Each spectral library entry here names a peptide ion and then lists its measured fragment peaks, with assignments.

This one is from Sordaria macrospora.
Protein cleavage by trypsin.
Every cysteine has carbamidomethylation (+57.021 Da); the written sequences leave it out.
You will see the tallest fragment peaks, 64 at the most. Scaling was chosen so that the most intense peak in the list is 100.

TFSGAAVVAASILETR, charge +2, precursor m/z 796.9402
110.070	2
120.081	10 <Imm-F>
129.102	5
136.076	7
157.133	2
175.119	8 <y1>
199.145	2 <internal VV>
201.123	2 <internal SI>
215.139	3
216.098	7 <internal SGA>
221.129	31 <a2>
235.108	2 <internal FS>
249.123	13 <b2>
269.125	2
275.139	3
276.167	11 <y2>
287.135	7 <internal SGAA>
299.135	2
317.174	6
336.155	3 <b3>
352.162	2
370.170	3
375.166	3 <b4-18>
386.204	6
401.180	2
405.209	5 <y3>
418.210	2
419.190	2
434.206	3
446.202	10 <b5-18>
460.253	2
464.214	4 <b5>
472.219	3
485.269	2
490.230	3
499.228	5
507.256	2 <a6>
517.240	23 <b6-18>
518.299	7
535.253	8 <b6>
588.310	2
589.295	3
598.296	2
606.319	2
616.310	10 <b7-18>
631.373	5 <y5>
634.320	8 <b7>
635.282	4
715.382	2 <b8-18>
718.408	16 <y6>
725.326	2
789.446	30 <y7>
854.507	2
860.483	68 <y8>
905.495	2
941.530	2
959.551	100 <y9>
977.487	2
1058.622	53 <y10>
1129.656	42 <y11>
1200.697	9 <y12>
1230.545	2
1257.712	16 <y13>
1344.747	29 <y14>
Chance of being right: 0.99

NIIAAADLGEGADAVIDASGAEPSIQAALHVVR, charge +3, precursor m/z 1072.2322
228.134	47 <b2>
256.164	3 <internal IAA>
274.186	5 <y2>
299.170	3
341.218	33 <b3>
367.233	3
370.208	9
373.255	5 <y3>
395.228	3 <b4-17>
412.255	16 <b4>
424.216	3
438.268	4
441.243	2
442.229	8
455.297	3 <a5>
466.267	4 <b5-17>
483.292	10 <b5>
509.307	4
510.314	13 <y4>
525.228	3
527.281	3
537.303	4 <b6-17>
543.238	3
554.331	5 <b6>
600.261	3
623.397	5 <y5>
652.328	2 <b7-17>
669.357	9 <b7>
694.439	5 <y6>
713.344	5
729.303	4
765.479	8 <y7>
800.348	3
828.372	6
855.432	6
893.533	10 <y8>
899.409	4
1190.696	100 <y11>
1192.689	4
1217.146	7 <y25^2+>
1217.629	21
1218.106	7
1319.738	22 <y12>
1331.662	10
1390.786	6 <y13>
1402.700	10
1438.217	16
1447.793	23 <y14>
1494.755	8 <b16>
1534.839	16 <y15>
1535.824	14
1584.700	3
1605.863	16 <y16>
1607.862	3
1720.903	34 <y17>
1832.984	16
1834.941	3
1933.035	7 <y19>
2004.049	14 <y20>
2119.084	5 <y21>
2247.172	21 <y23>
2376.180	9 <y24>
2546.301	17 <y26>
2732.346	21 <y28>
Chance of being right: 0.99